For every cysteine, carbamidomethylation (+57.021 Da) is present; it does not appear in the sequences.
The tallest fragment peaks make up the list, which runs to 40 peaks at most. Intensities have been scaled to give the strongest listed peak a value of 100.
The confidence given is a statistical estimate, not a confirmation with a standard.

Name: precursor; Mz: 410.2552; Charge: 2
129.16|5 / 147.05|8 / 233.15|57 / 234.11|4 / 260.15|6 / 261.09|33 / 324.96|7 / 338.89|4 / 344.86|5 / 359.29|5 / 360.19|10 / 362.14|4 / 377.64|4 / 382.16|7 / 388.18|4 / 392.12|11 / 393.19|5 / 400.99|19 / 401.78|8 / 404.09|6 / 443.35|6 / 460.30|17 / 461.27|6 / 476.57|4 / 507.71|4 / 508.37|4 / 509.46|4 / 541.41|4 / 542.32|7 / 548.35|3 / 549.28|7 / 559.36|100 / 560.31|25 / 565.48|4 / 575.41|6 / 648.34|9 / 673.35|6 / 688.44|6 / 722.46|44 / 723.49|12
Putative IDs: {"PYVTVLK": 0.99}
PTMs: none
Molecular formula: C40H66N8O10
Calculated mass: 818.4902 Da
Intensity explained: 73%
Backbone bonds with an ion: 6 of 6
Neutral mass: 818.496 Da
Cleavage: one end was not made by the enzyme
Order not shown by the fragments: none
Peaks accounted for:
129.16	y(1)-H2O
147.05	y(1)
233.15	a(2)
260.15	y(2)
261.09	b(2)
359.29	y(3)
360.19	b(3)
400.99	precursor-H2O²⁺
460.30	y(4)
461.27	b(4)
541.41	y(5)-H2O
559.36	y(5)
560.31	b(5)
673.35	b(6)
722.46	y(6)
723.49	y(6)+i

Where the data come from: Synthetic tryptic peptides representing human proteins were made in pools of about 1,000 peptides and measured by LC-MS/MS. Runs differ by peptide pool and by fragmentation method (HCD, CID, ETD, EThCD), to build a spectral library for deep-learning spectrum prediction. Sample details: run type: standard; material: synthetic tryptic peptide pool. Fragment spectra were generated by CID and measured on Orbitrap Fusion ETD. Fragment masses are of low resolution, good to about 0.5 m/z. Source: synthetic peptides.